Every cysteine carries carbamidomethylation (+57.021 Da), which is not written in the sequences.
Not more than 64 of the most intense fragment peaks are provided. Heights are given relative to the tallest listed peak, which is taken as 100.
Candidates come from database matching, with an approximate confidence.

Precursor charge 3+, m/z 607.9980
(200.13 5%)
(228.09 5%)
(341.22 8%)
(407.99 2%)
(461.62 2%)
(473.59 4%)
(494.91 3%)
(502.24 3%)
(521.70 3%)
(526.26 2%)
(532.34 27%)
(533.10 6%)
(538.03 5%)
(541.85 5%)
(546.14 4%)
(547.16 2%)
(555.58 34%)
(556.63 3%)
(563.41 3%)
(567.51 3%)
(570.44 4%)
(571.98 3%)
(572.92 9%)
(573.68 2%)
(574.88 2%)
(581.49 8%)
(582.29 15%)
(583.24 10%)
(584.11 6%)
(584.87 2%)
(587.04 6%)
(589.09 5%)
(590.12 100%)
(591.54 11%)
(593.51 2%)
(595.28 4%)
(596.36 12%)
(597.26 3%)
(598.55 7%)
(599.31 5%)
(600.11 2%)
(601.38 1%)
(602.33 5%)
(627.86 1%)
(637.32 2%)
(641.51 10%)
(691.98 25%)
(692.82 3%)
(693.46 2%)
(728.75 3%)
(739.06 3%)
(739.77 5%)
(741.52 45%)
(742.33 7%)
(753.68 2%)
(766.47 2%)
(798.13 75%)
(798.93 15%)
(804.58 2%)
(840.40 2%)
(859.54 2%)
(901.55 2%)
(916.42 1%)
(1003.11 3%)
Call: NIIVTAQHMESLRPGR 0.99
Mods: none
Elemental formula: C77H132N26O23S
Mass error: +2.3 ppm
Intensity explained: 39%
Cleavages seen: 6 of 15
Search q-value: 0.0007
Stretches of unproven order: N1-I2, A6-Q7, H8-S11, L12-R16
Ions assigned:
ion	m/z
y5	598.55
y9 2+	541.85
y11 2+	641.51
y12 2+	691.98
y13 2+	741.52
y14 2+	798.13
y14 3+	532.34
b2	228.09
b3	341.22
y5-NH3	581.49
a2	200.13

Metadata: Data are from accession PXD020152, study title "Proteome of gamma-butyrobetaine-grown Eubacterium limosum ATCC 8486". The sample material stems from Eubacterium limosum. Experimental condition: strain: ATCC 8486; genome: CP019962.1; material: cells; treatment: gamma-butyrobetaine as growth substrate; dose: 50 mM; medium: defined anaerobic low salt medium. Cleavage enzyme: trypsin. These spectra were measured on Orbitrap Fusion. Fragments were measured at unit resolution, so match them within 0.5 m/z.